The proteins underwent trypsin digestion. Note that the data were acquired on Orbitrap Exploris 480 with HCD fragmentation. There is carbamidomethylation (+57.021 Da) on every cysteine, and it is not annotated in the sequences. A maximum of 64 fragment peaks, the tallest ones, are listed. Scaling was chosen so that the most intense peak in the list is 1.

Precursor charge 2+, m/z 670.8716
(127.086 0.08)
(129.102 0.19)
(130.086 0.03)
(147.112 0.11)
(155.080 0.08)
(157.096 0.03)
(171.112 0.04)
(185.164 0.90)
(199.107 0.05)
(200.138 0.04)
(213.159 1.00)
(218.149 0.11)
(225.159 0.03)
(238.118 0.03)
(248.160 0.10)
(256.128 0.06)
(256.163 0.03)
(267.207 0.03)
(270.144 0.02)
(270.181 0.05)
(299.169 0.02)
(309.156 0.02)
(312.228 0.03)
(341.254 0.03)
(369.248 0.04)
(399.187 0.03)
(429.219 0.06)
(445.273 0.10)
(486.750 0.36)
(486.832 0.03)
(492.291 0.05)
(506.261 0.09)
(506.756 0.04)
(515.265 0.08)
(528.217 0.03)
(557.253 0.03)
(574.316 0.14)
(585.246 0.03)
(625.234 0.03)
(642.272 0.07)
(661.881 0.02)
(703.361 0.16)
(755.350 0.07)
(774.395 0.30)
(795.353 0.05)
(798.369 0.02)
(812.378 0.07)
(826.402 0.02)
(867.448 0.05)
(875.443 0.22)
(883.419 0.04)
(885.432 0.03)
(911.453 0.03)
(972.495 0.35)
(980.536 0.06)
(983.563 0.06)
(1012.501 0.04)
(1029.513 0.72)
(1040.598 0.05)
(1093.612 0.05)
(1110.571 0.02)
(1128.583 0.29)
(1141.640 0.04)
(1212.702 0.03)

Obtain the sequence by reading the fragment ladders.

The 2+ precursor at m/z 670.8716 corresponds to a neutral mass of 1339.729 Da.

y fragments, read from the C-terminus, starting with one water and one proton (19.018):
y1 147.112: +128.094 = K
y2 218.149: +71.037 = A
y4 445.273: +227.124 = a gap consistent with A + R, or L/I + N, or Q + V
y5 574.316: +129.043 = E
y6 703.361: +129.045 = E
y7 774.395: +71.034 = A
y8 875.443: +101.048 = T
y9 972.495: +97.052 = P
y10 1029.513: +57.018 = G
y11 1128.583: +99.070 = V
Intact peptide (MH+) less the final y ion: 212.15 = a gap consistent with L/I + V

Starting from a proton (1.007), the b series reads from the N-terminus:
b2 213.159: +212.152 = a gap consistent with L/I + V
b3 312.228: +99.069 = V
b4 369.248: +57.020 = G

From these steps alone: [gap 212.152]VGPTAEE[gap 227.124]AK.

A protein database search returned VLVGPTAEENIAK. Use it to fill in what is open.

VL weighs 212.152, for the gap of 212.152.
NI weighs 227.127, for the gap of 227.124.
Peptide mass: 1339.735 Da (calculated).

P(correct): 0.99
Peak identities: int(GP-CO) = 127.09; y1-H2O = 129.10; y1-NH3 = 130.09; y1 = 147.11; int(GP) = 155.08; int(VG) = 157.10; int(PT-CO) = 171.11; a2 = 185.16; int(PT) = 199.11; y2-H2O = 200.14; b2 = 213.16; y2 = 218.15; int(GPT-H2O) = 238.12; int(GPT) = 256.13; int(PTA) = 270.14; int(LVG) = 270.18; int(NIA) = 299.17; b3 = 312.23; a4 = 341.25; b4 = 369.25; int(PTAE) = 399.19; y8-H2O++ = 429.22; y4 = 445.27; y9++ = 486.75; y10-H2O++ = 506.26; y10++ = 515.27; y5 = 574.32; int(PTAEEN) = 642.27; y6 = 703.36; y7 = 774.40; y8 = 875.44; y9 = 972.50; y10 = 1029.51; y11-H2O = 1110.57; y11 = 1128.58